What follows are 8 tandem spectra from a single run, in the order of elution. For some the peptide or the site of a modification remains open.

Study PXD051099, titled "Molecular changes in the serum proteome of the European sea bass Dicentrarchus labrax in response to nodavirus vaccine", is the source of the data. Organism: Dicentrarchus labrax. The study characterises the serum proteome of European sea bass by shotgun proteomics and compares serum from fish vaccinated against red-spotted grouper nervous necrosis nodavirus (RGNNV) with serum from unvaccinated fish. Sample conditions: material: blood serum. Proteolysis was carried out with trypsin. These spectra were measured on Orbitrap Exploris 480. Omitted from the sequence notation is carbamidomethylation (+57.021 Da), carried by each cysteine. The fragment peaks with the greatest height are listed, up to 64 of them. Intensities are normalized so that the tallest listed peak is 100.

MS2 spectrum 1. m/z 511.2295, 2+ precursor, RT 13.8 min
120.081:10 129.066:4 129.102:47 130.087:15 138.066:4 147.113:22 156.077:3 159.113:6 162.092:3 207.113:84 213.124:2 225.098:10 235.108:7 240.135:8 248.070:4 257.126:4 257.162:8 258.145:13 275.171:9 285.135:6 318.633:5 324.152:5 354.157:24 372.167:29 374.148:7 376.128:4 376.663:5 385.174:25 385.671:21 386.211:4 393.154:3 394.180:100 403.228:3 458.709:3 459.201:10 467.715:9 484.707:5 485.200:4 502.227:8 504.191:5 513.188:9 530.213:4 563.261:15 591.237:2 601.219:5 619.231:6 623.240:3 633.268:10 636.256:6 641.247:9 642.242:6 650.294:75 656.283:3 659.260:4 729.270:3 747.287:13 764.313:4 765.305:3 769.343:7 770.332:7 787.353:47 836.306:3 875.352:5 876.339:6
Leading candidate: SFHSCQQK 0.99
Calculated mass: 1020.4447 Da
Explained intensity: 86%
Observed mass: 1020.444 Da
Order not fixed by the main ion series: none
Interpreted peaks:
120.081 10 imm. F
129.066 4 ?
129.102 47 y(1)-H2O
130.087 15 y(1)-NH3
138.066 4 ?
147.113 22 y(1)
156.077 3 ?
159.113 6 ?
162.092 3 ?
207.113 84 a(2)
213.124 2 ?
225.098 10 int(HS)
235.108 7 b(2)
240.135 8 ?
248.070 4 int(SC)
257.126 4 int(QQ)
257.162 8 y(2)-H2O
258.145 13 y(2)-NH3
275.171 9 y(2)
285.135 6 int(FH)
318.633 5 ?
324.152 5 ?
354.157 24 b(3)-H2O
372.167 29 b(3)
374.148 7 b(6)(2+)
376.128 4 int(SCQ)
376.663 5 ?
385.174 25 y(6)-H2O(2+)
385.671 21 y(6)-NH3(2+)
386.211 4 ?
393.154 3 ?
394.180 100 y(6)(2+)
403.228 3 y(3)
458.709 3 y(7)-H2O(2+)
459.201 10 b(4)
467.715 9 y(7)(2+)
484.707 5 ?
485.200 4 ?
502.227 8 p-H2O(2+)
504.191 5 int(SCQQ)
513.188 9 int(HSCQ)
530.213 4 ?
563.261 15 y(4)
591.237 2 a(5)
601.219 5 b(5)-H2O
619.231 6 b(5)
623.240 3 ?
633.268 10 y(5)-NH3
636.256 6 ?
641.247 9 ?
642.242 6 ?
650.294 75 y(5)
656.283 3 ?
659.260 4 ?
729.270 3 ?
747.287 13 b(6)
764.313 4 ?
765.305 3 ?
769.343 7 y(6)-H2O
770.332 7 y(6)-NH3
787.353 47 y(6)
836.306 3 ?
875.352 5 b(7)
876.339 6 ?

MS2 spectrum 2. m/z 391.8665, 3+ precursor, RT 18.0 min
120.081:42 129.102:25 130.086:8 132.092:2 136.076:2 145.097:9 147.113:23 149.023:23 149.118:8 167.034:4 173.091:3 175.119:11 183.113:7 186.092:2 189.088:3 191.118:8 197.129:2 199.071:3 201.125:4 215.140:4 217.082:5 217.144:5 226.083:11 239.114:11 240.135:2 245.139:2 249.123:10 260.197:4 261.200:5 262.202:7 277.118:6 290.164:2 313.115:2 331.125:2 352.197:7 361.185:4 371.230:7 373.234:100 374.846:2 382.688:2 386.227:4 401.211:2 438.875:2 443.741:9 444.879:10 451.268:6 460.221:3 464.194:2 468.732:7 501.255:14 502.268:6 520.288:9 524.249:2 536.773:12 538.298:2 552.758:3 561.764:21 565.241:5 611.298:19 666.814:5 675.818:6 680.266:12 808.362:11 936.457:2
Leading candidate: TADDRITPER 0.90
Calculated mass: 1172.5786 Da
Explained intensity: 11%
Protein: Complement C3 (LOC127354389, A0A8C4HN87)
Residues: 426-435
Observed mass: 1172.578 Da
Order not fixed by the main ion series: R5-T7, P8-E9
Interpreted peaks:
120.081 42 ?
129.102 25 ?
130.086 8 ?
132.092 2 ?
136.076 2 ?
145.097 9 a(2)
147.113 23 ?
149.023 23 ?
149.118 8 ?
167.034 4 ?
173.091 3 b(2)
175.119 11 y(1)
183.113 7 ?
186.092 2 ?
189.088 3 ?
191.118 8 ?
197.129 2 ?
199.071 3 ?
201.125 4 ?
215.140 4 ?
217.082 5 ?
217.144 5 ?
226.083 11 ?
239.114 11 ?
240.135 2 ?
245.139 2 ?
249.123 10 ?
260.197 4 ?
261.200 5 ?
262.202 7 ?
277.118 6 ?
290.164 2 ?
313.115 2 ?
331.125 2 ?
352.197 7 ?
361.185 4 ?
371.230 7 ?
373.234 100 ?
374.846 2 ?
382.688 2 ?
386.227 4 y(6)(2+)
401.211 2 y(3)
438.875 2 ?
443.741 9 y(7)(2+)
444.879 10 ?
451.268 6 ?
460.221 3 ?
464.194 2 ?
468.732 7 ?
501.255 14 y(8)(2+)
502.268 6 ?
520.288 9 ?
524.249 2 ?
536.773 12 y(9)(2+)
538.298 2 ?
552.758 3 ?
561.764 21 ?
565.241 5 ?
611.298 19 ?
666.814 5 ?
675.818 6 ?
680.266 12 ?
808.362 11 ?
936.457 2 ?

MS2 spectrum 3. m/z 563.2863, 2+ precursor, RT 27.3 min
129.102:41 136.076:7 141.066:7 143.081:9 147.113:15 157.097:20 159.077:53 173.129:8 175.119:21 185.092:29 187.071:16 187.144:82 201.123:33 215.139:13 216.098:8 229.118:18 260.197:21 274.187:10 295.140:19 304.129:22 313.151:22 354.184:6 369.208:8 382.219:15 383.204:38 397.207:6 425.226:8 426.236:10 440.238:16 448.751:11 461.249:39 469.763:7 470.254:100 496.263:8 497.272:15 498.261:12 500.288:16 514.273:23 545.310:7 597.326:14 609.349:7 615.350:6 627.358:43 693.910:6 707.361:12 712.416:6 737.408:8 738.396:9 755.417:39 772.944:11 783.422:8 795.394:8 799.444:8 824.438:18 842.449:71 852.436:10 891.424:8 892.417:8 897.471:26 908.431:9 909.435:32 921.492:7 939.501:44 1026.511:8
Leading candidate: VENSVVTSYK 0.85
Calculated mass: 1124.5714 Da
Explained intensity: 16%
Protein: Sushi domain-containing protein (A0A8C4NNZ1)
Residues: 684-693
Observed mass: 1124.558 Da
Order not fixed by the main ion series: S4-V5, S8-Y9
Interpreted peaks:
129.102 41 y(1)-H2O
136.076 7 imm. Y
141.066 7 ?
143.081 9 ?
147.113 15 y(1)
157.097 20 ?
159.077 53 ?
173.129 8 ?
175.119 21 ?
185.092 29 ?
187.071 16 ?
187.144 82 ?
201.123 33 a(2)
215.139 13 ?
216.098 8 ?
229.118 18 b(2)
260.197 21 ?
274.187 10 ?
295.140 19 ?
304.129 22 ?
313.151 22 ?
354.184 6 ?
369.208 8 ?
382.219 15 ?
383.204 38 ?
397.207 6 y(3)
425.226 8 ?
426.236 10 ?
440.238 16 y(8)-H2O(2+)
448.751 11 ?
461.249 39 ?
469.763 7 ?
470.254 100 ?
496.263 8 ?
497.272 15 ?
498.261 12 y(4)
500.288 16 ?
514.273 23 ?
545.310 7 ?
597.326 14 y(5)
609.349 7 ?
615.350 6 ?
627.358 43 ?
693.910 6 ?
707.361 12 ?
712.416 6 ?
737.408 8 ?
738.396 9 ?
755.417 39 ?
772.944 11 ?
783.422 8 y(7)
795.394 8 ?
799.444 8 ?
824.438 18 ?
842.449 71 ?
852.436 10 ?
891.424 8 ?
892.417 8 ?
897.471 26 y(8)
908.431 9 ?
909.435 32 ?
921.492 7 ?
939.501 44 ?
1026.511 8 y(9)

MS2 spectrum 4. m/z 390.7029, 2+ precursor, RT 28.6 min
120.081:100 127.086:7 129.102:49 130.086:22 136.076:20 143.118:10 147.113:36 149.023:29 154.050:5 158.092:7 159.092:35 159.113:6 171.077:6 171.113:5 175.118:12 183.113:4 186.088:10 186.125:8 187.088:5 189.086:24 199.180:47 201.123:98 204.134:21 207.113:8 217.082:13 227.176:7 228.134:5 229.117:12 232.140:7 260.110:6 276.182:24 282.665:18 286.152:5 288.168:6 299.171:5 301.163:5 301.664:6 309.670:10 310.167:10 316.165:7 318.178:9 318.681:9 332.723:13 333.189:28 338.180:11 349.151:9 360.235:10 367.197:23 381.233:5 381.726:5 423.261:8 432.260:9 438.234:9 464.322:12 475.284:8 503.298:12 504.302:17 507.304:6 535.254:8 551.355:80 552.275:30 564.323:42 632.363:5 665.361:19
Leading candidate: SEGFKGR 0.80
Observed mass: 779.391 Da
Interpreted peaks:
120.081 100 imm. F
127.086 7 ?
129.102 49 ?
130.086 22 ?
136.076 20 ?
143.118 10 ?
147.113 36 ?
149.023 29 ?
154.050 5 ?
158.092 7 y(1)-NH3
159.092 35 ?
159.113 6 ?
171.077 6 ?
171.113 5 ?
175.118 12 y(1)
183.113 4 ?
186.088 10 ?
186.125 8 ?
187.088 5 ?
189.086 24 a(2)
199.180 47 ?
201.123 98 ?
204.134 21 ?
207.113 8 ?
217.082 13 b(2)
227.176 7 ?
228.134 5 ?
229.117 12 ?
232.140 7 y(2)
260.110 6 ?
276.182 24 ?
282.665 18 y(5)(2+)
286.152 5 ?
288.168 6 ?
299.171 5 ?
301.163 5 ?
301.664 6 ?
309.670 10 ?
310.167 10 ?
316.165 7 ?
318.178 9 ?
318.681 9 ?
332.723 13 ?
333.189 28 int(GFK)
338.180 11 y(6)-H2O(2+)
349.151 9 ?
360.235 10 y(3)
367.197 23 ?
381.233 5 ?
381.726 5 ?
423.261 8 ?
432.260 9 ?
438.234 9 ?
464.322 12 ?
475.284 8 ?
503.298 12 ?
504.302 17 ?
507.304 6 y(4)
535.254 8 ?
551.355 80 ?
552.275 30 ?
564.323 42 y(5)
632.363 5 ?
665.361 19 ?

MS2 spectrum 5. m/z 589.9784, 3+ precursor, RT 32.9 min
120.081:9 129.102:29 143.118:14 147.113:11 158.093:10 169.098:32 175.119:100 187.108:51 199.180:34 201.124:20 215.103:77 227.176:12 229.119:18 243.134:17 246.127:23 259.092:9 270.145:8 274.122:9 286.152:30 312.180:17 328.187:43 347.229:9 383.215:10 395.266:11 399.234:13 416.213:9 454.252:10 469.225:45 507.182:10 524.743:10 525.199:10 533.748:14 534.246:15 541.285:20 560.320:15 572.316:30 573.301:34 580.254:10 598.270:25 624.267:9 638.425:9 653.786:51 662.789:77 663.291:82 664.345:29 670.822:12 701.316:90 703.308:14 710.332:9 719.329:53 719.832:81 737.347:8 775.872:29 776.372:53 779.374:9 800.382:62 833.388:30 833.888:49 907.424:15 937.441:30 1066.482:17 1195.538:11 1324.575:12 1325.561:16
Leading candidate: KLSVPIIQN(+0.98)SQCSHR 0.10; or KLSVPIIQ(+0.98)NSQCSHR 0.10; or KLSVPIIQNSQ(+0.98)CSHR 0.10
Same sequence; the site is what is uncertain.
Observed mass: 1766.913 Da
Interpreted peaks under the best match:
120.081 9 ?
129.102 29 ?
143.118 14 ?
147.113 11 ?
158.093 10 y(1)-NH3
169.098 32 ?
175.119 100 y(1)
187.108 51 ?
199.180 34 ?
201.124 20 ?
215.103 77 ?
227.176 12 ?
229.119 18 ?
243.134 17 ?
246.127 23 ?
259.092 9 ?
270.145 8 ?
274.122 9 ?
286.152 30 ?
312.180 17 y(2)
328.187 43 ?
347.229 9 ?
383.215 10 ?
395.266 11 ?
399.234 13 ?
416.213 9 ?
454.252 10 ?
469.225 45 ?
507.182 10 ?
524.743 10 ?
525.199 10 ?
533.748 14 ?
534.246 15 ?
541.285 20 ?
560.320 15 ?
572.316 30 ?
573.301 34 ?
580.254 10 ?
598.270 25 ?
624.267 9 ?
638.425 9 b(6)
653.786 51 ?
662.789 77 ?
663.291 82 ?
664.345 29 ?
670.822 12 y(11)(2+)
701.316 90 ?
703.308 14 ?
710.332 9 ?
719.329 53 ?
719.832 81 ?
737.347 8 ?
775.872 29 ?
776.372 53 ?
779.374 9 ?
800.382 62 ?
833.388 30 ?
833.888 49 ?
907.424 15 ?
937.441 30 ?
1066.482 17 ?
1195.538 11 ?
1324.575 12 ?
1325.561 16 ?

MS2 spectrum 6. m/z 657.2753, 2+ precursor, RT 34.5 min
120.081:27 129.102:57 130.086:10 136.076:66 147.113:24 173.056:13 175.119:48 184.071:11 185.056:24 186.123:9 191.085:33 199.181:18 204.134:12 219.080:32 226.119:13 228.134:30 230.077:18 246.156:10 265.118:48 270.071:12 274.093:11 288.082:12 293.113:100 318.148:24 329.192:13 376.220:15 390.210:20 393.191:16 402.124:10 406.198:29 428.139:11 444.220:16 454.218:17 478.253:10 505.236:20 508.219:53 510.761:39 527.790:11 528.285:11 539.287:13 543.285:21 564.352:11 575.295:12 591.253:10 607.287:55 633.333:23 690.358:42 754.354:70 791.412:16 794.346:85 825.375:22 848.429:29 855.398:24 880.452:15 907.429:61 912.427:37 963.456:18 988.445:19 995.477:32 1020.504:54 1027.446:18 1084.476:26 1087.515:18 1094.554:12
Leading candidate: NN(+0.98)GDGTFVDM(+15.99)AR 0.90; or N(+0.98)NGDGTFVDM(+15.99)AR 0.10
Same sequence; the site is what is uncertain.
Calculated mass: 1312.5354 Da
Explained intensity: 34%
Observed mass: 1312.536 Da
Order not fixed by the main ion series: N1-N2
Interpreted peaks under the best match:
120.081 27 imm. F
129.102 57 ?
130.086 10 ?
136.076 66 ?
147.113 24 ?
173.056 13 ?
175.119 48 y(1)
184.071 11 ?
185.056 24 ?
186.123 9 ?
191.085 33 ?
199.181 18 ?
204.134 12 ?
219.080 32 ?
226.119 13 ?
228.134 30 ?
230.077 18 b(2)
246.156 10 y(2)
265.118 48 ?
270.071 12 b(3)-NH3
274.093 11 ?
288.082 12 int(N(+0.98)GD)
293.113 100 ?
318.148 24 ?
329.192 13 y(3)-CH4SO
376.220 15 ?
390.210 20 ?
393.191 16 y(3)
402.124 10 b(4)
406.198 29 ?
428.139 11 ?
444.220 16 y(4)-CH4SO
454.218 17 ?
478.253 10 ?
505.236 20 ?
508.219 53 y(4)
510.761 39 ?
527.790 11 ?
528.285 11 ?
539.287 13 ?
543.285 21 y(5)-CH4SO
564.352 11 ?
575.295 12 ?
591.253 10 y(11)-H2O(2+)
607.287 55 y(5)
633.333 23 ?
690.358 42 y(6)-CH4SO
754.354 70 y(6)
791.412 16 ?
794.346 85 ?
825.375 22 ?
848.429 29 y(8)-CH4SO
855.398 24 y(7)
880.452 15 ?
907.429 61 ?
912.427 37 y(8)
963.456 18 y(9)-CH4SO
988.445 19 ?
995.477 32 ?
1020.504 54 ?
1027.446 18 y(9)
1084.476 26 y(10)
1087.515 18 ?
1094.554 12 ?

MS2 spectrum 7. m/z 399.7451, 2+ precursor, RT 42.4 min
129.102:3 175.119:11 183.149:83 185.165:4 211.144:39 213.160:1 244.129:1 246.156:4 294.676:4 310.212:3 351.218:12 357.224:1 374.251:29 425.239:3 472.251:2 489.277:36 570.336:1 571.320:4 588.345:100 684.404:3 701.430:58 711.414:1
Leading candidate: PLVDKAR 0.99
Calculated mass: 797.4759 Da
Explained intensity: 99%
Protein: Apolipoprotein A-II (apoa2, A0A8C4DAE6)
Residues: 100-106
Observed mass: 797.476 Da
Order not fixed by the main ion series: none
Interpreted peaks:
129.102 3 ?
175.119 11 y(1)
183.149 83 a(2)
185.165 4 int(LV-CO)
211.144 39 b(2)
213.160 1 int(LV)
244.129 1 int(DK)
246.156 4 y(2)
294.676 4 y(5)(2+)
310.212 3 b(3)
351.218 12 y(6)(2+)
357.224 1 y(3)-NH3
374.251 29 y(3)
425.239 3 b(4)
472.251 2 y(4)-NH3
489.277 36 y(4)
570.336 1 y(5)-H2O
571.320 4 y(5)-NH3
588.345 100 y(5)
684.404 3 y(6)-NH3
701.430 58 y(6)
711.414 1 ?

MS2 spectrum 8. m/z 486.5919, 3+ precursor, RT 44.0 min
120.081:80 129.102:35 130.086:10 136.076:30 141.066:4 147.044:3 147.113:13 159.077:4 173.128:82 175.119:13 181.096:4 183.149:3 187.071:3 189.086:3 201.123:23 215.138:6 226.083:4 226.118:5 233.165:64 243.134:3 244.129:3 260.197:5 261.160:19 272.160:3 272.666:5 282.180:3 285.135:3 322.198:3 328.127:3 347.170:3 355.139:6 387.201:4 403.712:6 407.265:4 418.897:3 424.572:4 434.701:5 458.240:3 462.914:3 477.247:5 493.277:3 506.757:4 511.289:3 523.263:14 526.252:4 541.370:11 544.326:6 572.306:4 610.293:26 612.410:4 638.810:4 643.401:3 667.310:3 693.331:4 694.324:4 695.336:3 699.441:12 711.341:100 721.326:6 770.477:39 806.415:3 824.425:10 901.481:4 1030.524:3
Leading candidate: ADKLEEEVHFLK 0.99
Calculated mass: 1456.7562 Da
Explained intensity: 26%
Protein: C-type lectin domain-containing protein (LOC127366840, A0A8C4DX03)
Residues: 31-42
Observed mass: 1456.754 Da
Order not fixed by the main ion series: none
Interpreted peaks:
120.081 80 imm. F
129.102 35 y(1)-H2O
130.086 10 y(1)-NH3
136.076 30 ?
141.066 4 ?
147.044 3 ?
147.113 13 y(1)
159.077 4 a(2)
173.128 82 ?
175.119 13 ?
181.096 4 ?
183.149 3 ?
187.071 3 b(2)
189.086 3 ?
201.123 23 ?
215.138 6 ?
226.083 4 ?
226.118 5 ?
233.165 64 ?
243.134 3 ?
244.129 3 ?
260.197 5 y(2)
261.160 19 ?
272.160 3 ?
272.666 5 y(4)(2+)
282.180 3 ?
285.135 3 ?
322.198 3 y(5)(2+)
328.127 3 ?
347.170 3 ?
355.139 6 ?
387.201 4 ?
403.712 6 ?
407.265 4 y(3)
418.897 3 ?
424.572 4 y(10)(3+)
434.701 5 ?
458.240 3 ?
462.914 3 y(11)(3+)
477.247 5 ?
493.277 3 ?
506.757 4 y(8)-H2O(2+)
511.289 3 ?
523.263 14 ?
526.252 4 b(9)(2+)
541.370 11 ?
544.326 6 y(4)
572.306 4 y(9)(2+)
610.293 26 ?
612.410 4 ?
638.810 4 ?
643.401 3 y(5)
667.310 3 ?
693.331 4 ?
694.324 4 ?
695.336 3 ?
699.441 12 ?
711.341 100 ?
721.326 6 ?
770.477 39 ?
806.415 3 ?
824.425 10 ?
901.481 4 y(7)
1030.524 3 y(8)